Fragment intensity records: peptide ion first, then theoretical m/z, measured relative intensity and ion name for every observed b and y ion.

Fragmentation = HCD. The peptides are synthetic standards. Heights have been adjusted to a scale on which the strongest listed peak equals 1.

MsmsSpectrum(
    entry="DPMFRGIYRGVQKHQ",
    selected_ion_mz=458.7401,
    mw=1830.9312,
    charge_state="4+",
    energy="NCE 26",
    peakList=[(147.0764, 0.30, "y1"), (213.0870, 0.09, "b2"), (284.1353, 0.05, "y2"), (344.1275, 0.02, "b3"), (447.9214, 0.05, "y11 3+"), (496.9443, 0.38, "y12 3+"), (508.2752, 0.05, "y8 2+"), (540.6245, 1.00, "y13 3+"), (562.6279, 0.02, "b14 3+"), (572.9753, 0.33, "y14 3+"), (593.3280, 0.04, "y10 2+")]
)

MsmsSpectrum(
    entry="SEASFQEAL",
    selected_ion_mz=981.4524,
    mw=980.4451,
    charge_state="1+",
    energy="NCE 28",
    peakList=[(132.1019, 0.20, "y1"), (203.1390, 0.17, "y2"), (217.0819, 0.44, "b2"), (288.1190, 0.91, "b3"), (375.1510, 0.41, "b4"), (460.2402, 0.61, "y4"), (522.2195, 0.35, "b5"), (650.2780, 0.45, "b6"), (779.3206, 1.00, "b7"), (850.3577, 0.47, "b8")]
)

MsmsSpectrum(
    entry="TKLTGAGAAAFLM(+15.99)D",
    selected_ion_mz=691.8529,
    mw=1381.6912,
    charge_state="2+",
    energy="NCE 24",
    peakList=[(230.1499, 0.12, "b2"), (281.0802, 1.00, "y2"), (343.2340, 0.06, "b3"), (394.1642, 0.43, "y3"), (421.7402, 0.02, "b10 2+"), (444.2816, 0.10, "b4"), (495.2744, 0.11, "b11 2+"), (501.3031, 0.04, "b5"), (541.2327, 0.21, "y4"), (551.8164, 0.15, "b12 2+"), (572.3402, 0.12, "b6"), (612.2698, 0.10, "y5"), (625.3341, 0.22, "b13 2+"), (629.3617, 0.03, "b7"), (683.3069, 0.10, "y6"), (700.3988, 0.14, "b8"), (754.3440, 0.01, "y7"), (771.4359, 0.15, "b9"), (811.3655, 0.06, "y8"), (842.4730, 0.25, "b10"), (882.4026, 0.02, "y9"), (939.4241, 0.07, "y10"), (989.5414, 0.34, "b11"), (1040.4717, 0.04, "y11"), (1102.6255, 0.46, "b12"), (1153.5558, 0.04, "y12")]
)

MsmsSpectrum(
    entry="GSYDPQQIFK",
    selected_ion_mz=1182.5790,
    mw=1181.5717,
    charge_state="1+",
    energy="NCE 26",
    peakList=[(520.2038, 0.01, "b5"), (535.3239, 0.05, "y4"), (648.2624, 0.02, "b6"), (663.3824, 0.02, "y5"), (760.4352, 1.00, "y6"), (776.3210, 0.12, "b7"), (875.4622, 0.05, "y7"), (889.4050, 0.25, "b8"), (1036.4734, 0.09, "b9"), (1038.5255, 0.02, "y8")]
)

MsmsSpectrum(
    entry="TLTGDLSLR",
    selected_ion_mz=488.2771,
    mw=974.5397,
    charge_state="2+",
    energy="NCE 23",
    peakList=[(215.1390, 0.37, "b2"), (316.1867, 0.05, "b3"), (375.2350, 0.03, "y3"), (381.2112, 0.09, "y7 2+"), (437.7533, 0.03, "y8 2+"), (603.3461, 0.04, "y5"), (660.3675, 0.18, "y6"), (761.4152, 1.00, "y7")]
)

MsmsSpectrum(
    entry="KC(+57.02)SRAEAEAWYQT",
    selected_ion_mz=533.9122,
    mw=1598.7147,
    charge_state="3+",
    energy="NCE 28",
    peakList=[(120.0655, 0.21, "y1"), (248.1241, 0.06, "y2"), (402.1951, 0.02, "b7 2+"), (466.7164, 0.06, "b8 2+"), (502.2349, 0.40, "b9 2+"), (595.2746, 1.00, "b10 2+"), (612.7858, 0.04, "y10 2+"), (668.3038, 0.03, "y5"), (676.8062, 0.39, "b11 2+"), (732.3458, 0.02, "b6"), (740.8355, 0.09, "b12 2+"), (803.3829, 0.02, "b7"), (932.4254, 0.03, "b8"), (1003.4626, 0.12, "b9"), (1189.5419, 0.05, "b10")]
)